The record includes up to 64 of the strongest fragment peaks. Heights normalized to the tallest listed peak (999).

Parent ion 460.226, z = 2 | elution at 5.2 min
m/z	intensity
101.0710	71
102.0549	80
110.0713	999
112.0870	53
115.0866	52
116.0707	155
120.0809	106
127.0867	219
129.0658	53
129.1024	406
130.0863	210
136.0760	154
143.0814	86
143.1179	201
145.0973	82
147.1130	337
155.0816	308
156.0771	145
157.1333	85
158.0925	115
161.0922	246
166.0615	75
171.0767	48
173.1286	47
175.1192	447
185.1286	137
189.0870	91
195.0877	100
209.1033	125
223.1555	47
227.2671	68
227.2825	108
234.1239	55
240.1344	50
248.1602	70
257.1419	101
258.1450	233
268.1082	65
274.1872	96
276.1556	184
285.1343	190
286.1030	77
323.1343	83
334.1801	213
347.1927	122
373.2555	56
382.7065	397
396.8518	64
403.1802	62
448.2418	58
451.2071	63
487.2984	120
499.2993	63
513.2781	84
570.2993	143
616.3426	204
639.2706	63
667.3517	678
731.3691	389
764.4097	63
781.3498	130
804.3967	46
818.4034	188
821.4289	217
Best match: TSDENVVR
Confidence: 0.90
PTMs: none; Theoretical neutral mass: 918.4407 Da; Explained intensity: 22%; Cleavages seen: 7 of 7; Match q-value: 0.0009
Interpreted peaks:
101.0710	71	unknown
102.0549	80	imm(E)
110.0713	999	unknown
112.0870	53	imm(R-NH3)
115.0866	52	unknown
116.0707	155	unknown
120.0809	106	unknown
127.0867	219	unknown
129.0658	53	unknown
129.1024	406	unknown
130.0863	210	unknown
136.0760	154	unknown
143.0814	86	unknown
143.1179	201	unknown
145.0973	82	unknown
147.1130	337	unknown
155.0816	308	unknown
156.0771	145	unknown
157.1333	85	unknown
158.0925	115	y1-NH3
161.0922	246	a2
166.0615	75	unknown
171.0767	48	b2-H2O
173.1286	47	unknown
175.1192	447	y1
185.1286	137	unknown
189.0870	91	b2
195.0877	100	unknown
209.1033	125	unknown
223.1555	47	unknown
227.2671	68	unknown
227.2825	108	unknown
234.1239	55	unknown
240.1344	50	unknown
248.1602	70	unknown
257.1419	101	unknown
258.1450	233	unknown
268.1082	65	unknown
274.1872	96	y2
276.1556	184	unknown
285.1343	190	unknown
286.1030	77	b3-H2O
323.1343	83	unknown
334.1801	213	unknown
347.1927	122	unknown
373.2555	56	y3
382.7065	397	unknown
396.8518	64	unknown
403.1802	62	unknown
448.2418	58	unknown
451.2071	63	unknown
487.2984	120	y4
499.2993	63	unknown
513.2781	84	unknown
570.2993	143	unknown
616.3426	204	y5
639.2706	63	unknown
667.3517	678	unknown
731.3691	389	y6
764.4097	63	unknown
781.3498	130	unknown
804.3967	46	unknown
818.4034	188	y7
821.4289	217	unknown

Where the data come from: For digestion, trypsin was used. Spectra were acquired by HCD fragmentation.